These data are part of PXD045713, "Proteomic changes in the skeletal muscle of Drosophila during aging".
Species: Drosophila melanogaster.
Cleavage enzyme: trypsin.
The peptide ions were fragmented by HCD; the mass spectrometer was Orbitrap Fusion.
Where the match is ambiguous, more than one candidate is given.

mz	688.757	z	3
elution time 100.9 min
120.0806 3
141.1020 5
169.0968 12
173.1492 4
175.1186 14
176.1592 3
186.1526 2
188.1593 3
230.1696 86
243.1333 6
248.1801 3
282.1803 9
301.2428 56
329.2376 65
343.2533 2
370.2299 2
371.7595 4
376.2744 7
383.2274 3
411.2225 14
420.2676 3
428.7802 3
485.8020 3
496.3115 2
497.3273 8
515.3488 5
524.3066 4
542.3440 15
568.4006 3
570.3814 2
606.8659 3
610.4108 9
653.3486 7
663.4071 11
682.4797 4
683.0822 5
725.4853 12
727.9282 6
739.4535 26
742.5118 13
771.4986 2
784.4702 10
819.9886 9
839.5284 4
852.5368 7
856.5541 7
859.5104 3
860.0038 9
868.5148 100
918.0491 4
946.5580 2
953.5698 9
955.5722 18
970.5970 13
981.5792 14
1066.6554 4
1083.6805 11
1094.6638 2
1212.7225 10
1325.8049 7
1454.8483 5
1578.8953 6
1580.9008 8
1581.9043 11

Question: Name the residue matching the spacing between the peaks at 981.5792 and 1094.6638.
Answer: The residue mass of leucine or isoleucine (L/I) is 113.0841, which matches the gap of 113.0846.

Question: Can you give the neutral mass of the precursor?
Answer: Neutral mass = 3 × (m/z − 1.00728) = 2063.249 Da.

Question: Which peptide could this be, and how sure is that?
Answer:
  (tmt)-VPALELELNNPIK(tmt)R: confident, 99%

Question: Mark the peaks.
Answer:
| m/z | ion |
|---|---|
| 141.1020 | int(PA-CO) |
| 169.0968 | int(PA) |
| 175.1186 | y1 |
| 230.1696 | cleaved tag |
| 243.1333 | int(LE) |
| 282.1803 | int(PAL) |
| 301.2428 | a1 |
| 329.2376 | b1 |
| 371.7595 | y4 2+ |
| 411.2225 | int(PALE) |
| 420.2676 | y5-NH3 2+ |
| 428.7802 | y5 2+ |
| 485.8020 | y6 2+ |
| 497.3273 | b3 |
| 515.3488 | y2-NH3 |
| 524.3066 | int(PALEL) |
| 542.3440 | y7 2+ |
| 568.4006 | int(PIK(tmt)) |
| 606.8659 | y8 2+ |
| 610.4108 | b4 |
| 653.3486 | int(PALELE) |
| 663.4071 | y9 2+ |
| 683.0822 | prec-NH3 3+ |
| 725.4853 | y4-NH3 |
| 727.9282 | y10 2+ |
| 739.4535 | b5 |
| 742.5118 | y4 |
| 784.4702 | y11 2+ |
| 819.9886 | y12 2+ |
| 839.5284 | y5-NH3 |
| 852.5368 | b6 |
| 856.5541 | y5 |
| 859.5104 | y13-H2O 2+ |
| 860.0038 | y13-NH3 2+ |
| 868.5148 | y13 2+ |
| 953.5698 | y6-NH3 |
| 970.5970 | y6 |
| 981.5792 | b7 |
| 1066.6554 | y7-NH3 |
| 1083.6805 | y7 |
| 1094.6638 | b8 |
| 1212.7225 | y8 |
| 1325.8049 | y9 |
| 1454.8483 | y10 |

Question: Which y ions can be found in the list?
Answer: y1, y4, y5, y6, y7, y8, y9, y10, y11, y12 and y13.

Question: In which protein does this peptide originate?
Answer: GM23292p (ND-B17, Q9V3W2), residues 55 to 68 (not unique: other genes encoding it, 1).

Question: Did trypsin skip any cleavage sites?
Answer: 1 (after K13).